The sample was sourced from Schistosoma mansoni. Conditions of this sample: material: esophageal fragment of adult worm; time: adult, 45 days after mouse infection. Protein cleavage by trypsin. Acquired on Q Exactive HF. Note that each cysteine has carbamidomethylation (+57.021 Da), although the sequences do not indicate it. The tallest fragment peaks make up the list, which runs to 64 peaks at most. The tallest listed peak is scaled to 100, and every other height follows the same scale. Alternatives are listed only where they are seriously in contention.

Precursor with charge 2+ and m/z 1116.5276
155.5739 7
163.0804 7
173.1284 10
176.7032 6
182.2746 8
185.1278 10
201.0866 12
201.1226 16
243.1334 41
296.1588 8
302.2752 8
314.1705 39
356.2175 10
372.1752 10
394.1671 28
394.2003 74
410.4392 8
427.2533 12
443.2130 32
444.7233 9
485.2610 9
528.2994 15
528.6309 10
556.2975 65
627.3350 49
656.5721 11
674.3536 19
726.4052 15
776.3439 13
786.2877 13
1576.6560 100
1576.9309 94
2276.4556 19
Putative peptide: IEIEAIAVQEESGSQGNESLE (0.90)
PTMs: none
Monoisotopic mass: 2231.0441 Da
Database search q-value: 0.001
Protein match: Putative translation initiation inhibitor (G4VND5)
Position in protein: 108-128
Organism: Schistosoma mansoni
Labelled peaks: b5 (556.2975) | b2 (243.1334) | a5 (528.2994) | y7 (776.3439) | b3 (356.2175) | b4 (485.2610)